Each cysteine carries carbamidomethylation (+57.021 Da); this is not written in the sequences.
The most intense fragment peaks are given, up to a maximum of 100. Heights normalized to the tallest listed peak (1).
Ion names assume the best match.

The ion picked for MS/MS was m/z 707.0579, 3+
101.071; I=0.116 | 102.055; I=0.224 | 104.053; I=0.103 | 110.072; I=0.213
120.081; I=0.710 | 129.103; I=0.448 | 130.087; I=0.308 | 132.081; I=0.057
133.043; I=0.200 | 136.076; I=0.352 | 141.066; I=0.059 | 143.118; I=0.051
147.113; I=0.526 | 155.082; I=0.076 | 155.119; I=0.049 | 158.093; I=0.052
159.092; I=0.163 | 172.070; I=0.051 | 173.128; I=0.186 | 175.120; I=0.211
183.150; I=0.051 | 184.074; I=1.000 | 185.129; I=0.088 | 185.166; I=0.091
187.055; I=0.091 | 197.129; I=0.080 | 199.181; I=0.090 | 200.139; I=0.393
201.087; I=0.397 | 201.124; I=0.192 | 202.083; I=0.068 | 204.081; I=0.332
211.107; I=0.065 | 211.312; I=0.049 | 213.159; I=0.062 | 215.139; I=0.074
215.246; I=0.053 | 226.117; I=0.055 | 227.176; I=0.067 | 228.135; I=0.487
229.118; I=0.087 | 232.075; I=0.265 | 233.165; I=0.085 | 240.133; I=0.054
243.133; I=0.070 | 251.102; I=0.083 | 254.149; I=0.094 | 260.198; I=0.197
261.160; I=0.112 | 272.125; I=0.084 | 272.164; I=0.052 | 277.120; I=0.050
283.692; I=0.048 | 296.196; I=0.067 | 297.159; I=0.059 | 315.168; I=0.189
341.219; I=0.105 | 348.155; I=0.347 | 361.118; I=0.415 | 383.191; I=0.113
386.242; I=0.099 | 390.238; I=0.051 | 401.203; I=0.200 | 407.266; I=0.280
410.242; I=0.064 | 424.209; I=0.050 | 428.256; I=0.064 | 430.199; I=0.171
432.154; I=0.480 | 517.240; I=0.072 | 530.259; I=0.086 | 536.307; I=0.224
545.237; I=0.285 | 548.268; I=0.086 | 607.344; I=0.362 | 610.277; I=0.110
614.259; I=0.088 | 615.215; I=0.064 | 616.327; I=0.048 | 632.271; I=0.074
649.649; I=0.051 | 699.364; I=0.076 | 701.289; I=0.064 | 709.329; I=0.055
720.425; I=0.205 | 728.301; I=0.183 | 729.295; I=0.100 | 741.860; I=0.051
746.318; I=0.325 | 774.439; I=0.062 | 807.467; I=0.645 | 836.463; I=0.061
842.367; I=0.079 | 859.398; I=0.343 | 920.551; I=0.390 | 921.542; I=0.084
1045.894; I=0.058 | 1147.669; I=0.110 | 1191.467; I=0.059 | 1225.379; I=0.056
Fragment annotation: 102.055 -> E immonium, 120.081 -> F immonium, 129.103 -> y1-H2O, 130.087 -> y1-NH3, 133.043 -> a1, 147.113 -> y1, 173.128 -> internal-LS-CO, 185.129 -> internal-AL, 199.181 -> internal-LL-CO, 200.139 -> internal-NL-CO, 201.087 -> internal-AE, 201.124 -> internal-LS, 202.083 -> internal-SN, 204.081 -> a2, 227.176 -> internal-LL, 228.135 -> internal-NL, 232.075 -> b2, 233.165 -> internal-FI-CO, 260.198 -> y2, 261.160 -> internal-FI, 272.125 -> internal-AEA, 277.120 -> internal-EF, 315.168 -> internal-LSN, 341.219 -> internal-NLL, 348.155 -> internal-AEF, 361.118 -> b3, 390.238 -> y3-NH3, 401.203 -> internal-EALS, 407.266 -> y3, 432.154 -> b4, 517.240 -> a5, 536.307 -> y4, 545.237 -> b5, 607.344 -> y5, 614.259 -> b6-H2O, 632.271 -> b6, 720.425 -> y6, 728.301 -> b7-H2O, 729.295 -> b7-NH3, 746.318 -> b7, 807.467 -> y7, 842.367 -> b8-NH3, 859.398 -> b8, 920.551 -> y8, 1147.669 -> y10
Interpretation: CAEALSNLLNLLSIAEFIK - 0.99
Modifications: only the fixed ones | Calculated monoisotopic mass: 2118.1395 Da | Error: +5.8 ppm | Bonds covered: 16 of 18 | From protein: U3 small nucleolar RNA-associated protein 10 (rbg-5, Q7RZM8) | Position in protein: 1246-1264 | Taxon: Neurospora crassa | Measured neutral mass: 2118.152 Da | Order not fixed by the main ion series: C1-A2, N10-L11

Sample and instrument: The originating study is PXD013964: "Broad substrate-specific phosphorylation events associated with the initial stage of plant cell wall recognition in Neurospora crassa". The sample was prepared from Neurospora crassa. Sample details: strain: FGSC 2489; genotype: wild type; medium: Vogel's salts, pre-grown on 2% sucrose; treatment: D-galacturonic acid + L-rhamnose; dose: 1 mM each; time: 2 minute. Protein digestion was performed with trypsin. Instrument of acquisition: Q Exactive.